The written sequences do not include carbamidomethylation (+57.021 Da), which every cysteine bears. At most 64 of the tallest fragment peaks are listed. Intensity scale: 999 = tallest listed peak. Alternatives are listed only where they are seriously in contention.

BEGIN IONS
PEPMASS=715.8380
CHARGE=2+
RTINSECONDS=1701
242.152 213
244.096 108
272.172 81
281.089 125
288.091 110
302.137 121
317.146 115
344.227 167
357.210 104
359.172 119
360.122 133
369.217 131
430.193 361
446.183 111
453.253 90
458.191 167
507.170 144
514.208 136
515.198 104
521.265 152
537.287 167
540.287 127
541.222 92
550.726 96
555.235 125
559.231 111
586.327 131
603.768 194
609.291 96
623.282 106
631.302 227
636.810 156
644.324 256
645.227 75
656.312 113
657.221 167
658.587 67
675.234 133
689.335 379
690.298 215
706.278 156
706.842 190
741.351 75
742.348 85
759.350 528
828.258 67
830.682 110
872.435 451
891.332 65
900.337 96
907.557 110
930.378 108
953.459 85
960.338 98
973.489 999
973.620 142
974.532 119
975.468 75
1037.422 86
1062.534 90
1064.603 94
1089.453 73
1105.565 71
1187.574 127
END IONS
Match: AGDDVTLQCQAPR (0.99)
Molecular formula: C57H95N19O22S | Bond coverage: 6 of 12 | Order taken from the database: A1-D3, D4-V5, C9-A11, P12-R13
Peak identities: 244.096 -> b3; 272.172 -> y2; 430.193 -> a5; 458.191 -> b5; 541.222 -> b6-H2O; 559.231 -> b6; 631.302 -> y5; 706.842 -> p-H2O^2+; 759.350 -> y6; 872.435 -> y7; 973.489 -> y8; 1187.574 -> y10

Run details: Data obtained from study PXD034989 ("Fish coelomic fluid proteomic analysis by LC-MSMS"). The digesting enzyme was trypsin. The experiment used timsTOF Pro as its mass spectrometer.